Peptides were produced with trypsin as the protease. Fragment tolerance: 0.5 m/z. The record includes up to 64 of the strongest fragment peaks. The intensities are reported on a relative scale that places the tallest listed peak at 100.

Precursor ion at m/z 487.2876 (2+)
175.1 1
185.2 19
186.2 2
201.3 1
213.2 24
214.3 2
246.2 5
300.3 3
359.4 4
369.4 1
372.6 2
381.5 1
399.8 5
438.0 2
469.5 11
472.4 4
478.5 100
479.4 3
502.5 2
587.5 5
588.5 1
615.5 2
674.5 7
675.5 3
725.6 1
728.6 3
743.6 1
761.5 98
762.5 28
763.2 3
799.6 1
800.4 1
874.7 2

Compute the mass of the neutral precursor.
The calculation (m/z − 1.00728) × 2 returns 972.561 Da.

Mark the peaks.
y2 246.2 | y3 359.4 | y4 472.4 | y6 674.5 | y7 761.5 | y8^2+ 438.0 | b2 213.2 | b3 300.3 | b5 502.5 | b6 615.5 | b7 728.6 | b8 799.6 | a2 185.2 | precursor-H2O^2+ 478.5 | y6 13C 675.5 | y7 13C 762.5

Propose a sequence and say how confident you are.
#1 VLSSDLLAR [confident, 99%]